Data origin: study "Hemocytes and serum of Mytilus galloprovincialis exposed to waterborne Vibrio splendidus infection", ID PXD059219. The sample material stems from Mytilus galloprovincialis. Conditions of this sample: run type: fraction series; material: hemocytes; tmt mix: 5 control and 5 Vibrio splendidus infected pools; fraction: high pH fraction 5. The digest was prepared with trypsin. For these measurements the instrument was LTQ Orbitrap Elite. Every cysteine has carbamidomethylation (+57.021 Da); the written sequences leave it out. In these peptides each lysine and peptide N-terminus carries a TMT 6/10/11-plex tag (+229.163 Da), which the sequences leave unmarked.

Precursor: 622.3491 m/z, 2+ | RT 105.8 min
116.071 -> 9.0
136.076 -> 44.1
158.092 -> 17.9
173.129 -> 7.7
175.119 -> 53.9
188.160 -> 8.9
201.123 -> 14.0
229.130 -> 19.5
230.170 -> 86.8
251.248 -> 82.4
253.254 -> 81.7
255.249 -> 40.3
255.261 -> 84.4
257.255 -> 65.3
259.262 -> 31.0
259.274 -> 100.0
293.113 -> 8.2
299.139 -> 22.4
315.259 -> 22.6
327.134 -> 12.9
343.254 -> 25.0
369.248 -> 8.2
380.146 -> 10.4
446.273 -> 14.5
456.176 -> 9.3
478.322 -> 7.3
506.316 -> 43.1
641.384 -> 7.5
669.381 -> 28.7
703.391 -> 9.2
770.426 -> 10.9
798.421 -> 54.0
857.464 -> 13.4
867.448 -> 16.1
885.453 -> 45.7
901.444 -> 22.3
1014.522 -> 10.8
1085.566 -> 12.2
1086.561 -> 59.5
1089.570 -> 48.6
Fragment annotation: y1 (175.119) | y4 (446.273) | y7 (901.444) | b1 (343.254) | b2 (506.316) | b3 (669.381) | b4 (798.421) | b5 (885.453) | y1-NH3 (158.092) | y2-NH3 (229.130) | b5-H2O (867.448) | a1 (315.259) | a2 (478.322) | a3 (641.384) | a4 (770.426) | a5 (857.464) | int YES (380.146) | int YYE (456.176) | immonium Y (136.076) | whole tag (230.170)
Sequence: LYYESLAR, very strong, 99%
Modifications: only the fixed ones | Chemical formula: C55[13C]4H91N12[15N]O16 | Monoisotopic mass: 1242.6811 Da | Precursor error: +2.0 ppm | Cleavages seen: 6 of 7 | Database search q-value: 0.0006 | Organism: Mytilus galloprovincialis | Order not shown by the fragments: L6-A7